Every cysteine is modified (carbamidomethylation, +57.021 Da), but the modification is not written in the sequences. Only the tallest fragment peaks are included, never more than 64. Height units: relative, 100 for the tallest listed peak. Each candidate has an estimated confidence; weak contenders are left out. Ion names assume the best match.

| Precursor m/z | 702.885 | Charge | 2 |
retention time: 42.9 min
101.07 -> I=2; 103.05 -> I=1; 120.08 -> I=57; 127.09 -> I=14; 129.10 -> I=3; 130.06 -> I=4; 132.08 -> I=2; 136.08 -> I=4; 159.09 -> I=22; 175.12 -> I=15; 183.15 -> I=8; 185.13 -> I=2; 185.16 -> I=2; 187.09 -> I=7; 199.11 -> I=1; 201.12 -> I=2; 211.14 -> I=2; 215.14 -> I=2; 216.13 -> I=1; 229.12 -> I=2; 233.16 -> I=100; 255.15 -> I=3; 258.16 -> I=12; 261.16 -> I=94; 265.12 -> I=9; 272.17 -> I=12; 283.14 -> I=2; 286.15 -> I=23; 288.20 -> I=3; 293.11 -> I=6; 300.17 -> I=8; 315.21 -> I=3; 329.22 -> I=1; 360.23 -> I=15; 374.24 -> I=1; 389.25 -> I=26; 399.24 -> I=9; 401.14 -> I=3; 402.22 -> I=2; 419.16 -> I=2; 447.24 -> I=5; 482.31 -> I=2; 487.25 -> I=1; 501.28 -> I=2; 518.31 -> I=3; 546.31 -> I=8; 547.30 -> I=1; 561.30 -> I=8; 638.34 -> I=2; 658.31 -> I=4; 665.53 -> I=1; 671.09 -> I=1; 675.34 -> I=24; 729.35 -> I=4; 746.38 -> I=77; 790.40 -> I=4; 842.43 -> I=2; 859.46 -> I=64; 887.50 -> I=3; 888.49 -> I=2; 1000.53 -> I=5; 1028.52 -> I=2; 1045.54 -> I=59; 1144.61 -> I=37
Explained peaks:
imm. F 120.08
imm. W 159.09
y(1)+ 175.12
internal LA 185.13
internal TL 215.14
a(2)+ 233.16
internal VW-CO 258.16
b(2)+ 261.16
internal WL-CO 272.17
internal VW 286.15
y(2)+ 288.20
internal WL 300.17
b(3)+ 360.23
y(3)+ 389.25
internal IVW 399.24
y(4)-NH3+ 487.25
b(4)+ 546.31
y(5)+ 561.30
y(6)-NH3+ 658.31
y(6)+ 675.34
y(7)-NH3+ 729.35
y(7)+ 746.38
y(8)-NH3+ 842.43
y(8)+ 859.46
y(9)-NH3+ 1028.52
y(9)+ 1045.54
y(10)+ 1144.61
Possible identities:
1. FIVWLANGDTLR - almost certain
Molecular formula: C66H101N17O17 | Intensity explained: 85% | Organism: Homo sapiens | Residues the ladder does not order: F1-I2, G8-D9

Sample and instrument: The sample derives from Homo sapiens. The sample: run type: fraction series; strain: MHCC97H; material: cells; health: hepatocellular carcinoma; method: Q Exactive, data-dependent LC-MS/MS. Fragmentation used: HCD.